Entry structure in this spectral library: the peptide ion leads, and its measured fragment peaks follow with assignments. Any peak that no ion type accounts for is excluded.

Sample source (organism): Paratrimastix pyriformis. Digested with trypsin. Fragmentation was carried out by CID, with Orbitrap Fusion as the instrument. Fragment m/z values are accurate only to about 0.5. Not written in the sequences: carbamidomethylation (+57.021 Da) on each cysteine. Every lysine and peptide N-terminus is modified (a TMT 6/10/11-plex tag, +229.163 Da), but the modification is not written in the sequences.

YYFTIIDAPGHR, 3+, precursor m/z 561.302
175.22 | 33 "y1"; 233.90 | 155 "y4^2+"; 269.32 | 174 "y5^2+"
369.29 | 75 "y3"; 383.48 | 364 "y7^2+"; 402.81 | 112 "b4^2+"
440.00 | 104 "y8^2+"; 459.48 | 230 "b5^2+"; 466.30 | 931 "y4"
467.27 | 210 "y4 13C"; 490.47 | 31 "y9^2+"; 516.00 | 285 "b6^2+"
528.32 | 29 "a2"; 537.29 | 370 "y5"; 538.43 | 102 "y5 13C"
556.35 | 21 "b2"; 608.82 | 47 "b8^2+"; 634.29 | 26 "y6-H2O"
652.29 | 999 "y6"; 653.43 | 348 "y6 13C"; 703.35 | 155 "b3"
765.37 | 487 "y7"; 766.54 | 179 "y7 13C"; 786.31 | 335 "b4-H2O"
804.36 | 501 "b4"; 805.38 | 234 "b4 13C"; 878.44 | 45 "y8"
899.50 | 49 "b5-H2O"; 917.46 | 675 "b5"; 918.63 | 408 "b5 13C"
1030.59 | 33 "b6"; 1145.68 | 73 "b7"; 1146.72 | 47 "b7 13C"
1216.73 | 33 "b8"; 1217.72 | 21 "b8 13C"
Reliability: high, 99%